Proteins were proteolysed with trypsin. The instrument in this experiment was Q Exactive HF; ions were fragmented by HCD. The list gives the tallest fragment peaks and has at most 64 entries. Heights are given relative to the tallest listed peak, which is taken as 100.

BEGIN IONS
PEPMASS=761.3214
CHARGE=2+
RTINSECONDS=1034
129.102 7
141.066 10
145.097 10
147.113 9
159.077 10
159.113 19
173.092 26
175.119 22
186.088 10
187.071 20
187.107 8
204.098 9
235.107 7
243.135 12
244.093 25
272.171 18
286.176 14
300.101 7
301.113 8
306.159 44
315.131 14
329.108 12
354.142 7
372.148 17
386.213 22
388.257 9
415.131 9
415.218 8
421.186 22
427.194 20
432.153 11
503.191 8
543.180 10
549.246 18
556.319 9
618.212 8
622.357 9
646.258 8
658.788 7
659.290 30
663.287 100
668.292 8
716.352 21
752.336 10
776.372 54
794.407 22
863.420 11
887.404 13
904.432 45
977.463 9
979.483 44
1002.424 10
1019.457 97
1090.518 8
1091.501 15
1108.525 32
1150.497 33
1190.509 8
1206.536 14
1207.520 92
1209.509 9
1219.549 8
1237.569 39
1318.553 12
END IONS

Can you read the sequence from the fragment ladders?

The precursor ion at m/z 761.3214 carries charge 2+, so its neutral mass is 1520.628 Da.

Series: y; read from: C-terminus; start: water plus a proton (19.018):
y1 175.119: +156.101 = R
y2 306.159: +131.040 = M
y3 421.186: +115.027 = D
y4 549.246: +128.060 = Q
y5 663.287: +114.041 = N
y6 776.372: +113.085 = L/I
y7 904.432: +128.060 = Q
y8 1019.457: +115.025 = D
y9 1150.497: +131.040 = M
y10 1207.520: +57.023 = G
Gap from the last y ion to MH+: 314.12 = an open gap

b series, read from the N-terminus, beginning at a proton (1.007):
b ion 187.071: +186.064 = possibly W, or A + D, or E + G (order not shown)
b ion 315.131: +128.060 = Q
b ion 372.148: +57.017 = G
b ion 503.191: +131.043 = M

Together the steps give [186.064]QGMDQLNQDMR, with each open stretch written as its mass. L = Leu or Ile.

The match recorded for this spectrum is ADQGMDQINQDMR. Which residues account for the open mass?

AD weighs 186.064, for the gap of 186.064.
Calculated mass 1520.635 Da; observed 1520.628 Da.

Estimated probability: 0.99
Labelled peaks:
159.077: a_2
175.119: y_1
186.088: internal QG
187.071: b_2
244.093: internal DQ
301.113: internal DQG
306.159: y_2
315.131: b_3
354.142: b_4-H2O
372.148: b_4
421.186: y_3
432.153: internal DQGM
503.191: b_5
549.246: y_4
646.258: y_5-NH3
659.290: y_11-H2O²⁺
663.287: y_5
668.292: y_11²⁺
776.372: y_6
887.404: y_7-NH3
904.432: y_7
1002.424: y_8-NH3
1019.457: y_8
1150.497: y_9
1207.520: y_10
1318.553: y_11-NH3
Probably mixed in: TAIEEGQGDYALQK (2+), giving y_1 147.113, b_2 173.092, b_3 286.176, y_3 388.257, b_4 415.218, y_5 622.357, y_7 794.407, y_9 979.483, y_10 1108.525, y_11 1237.569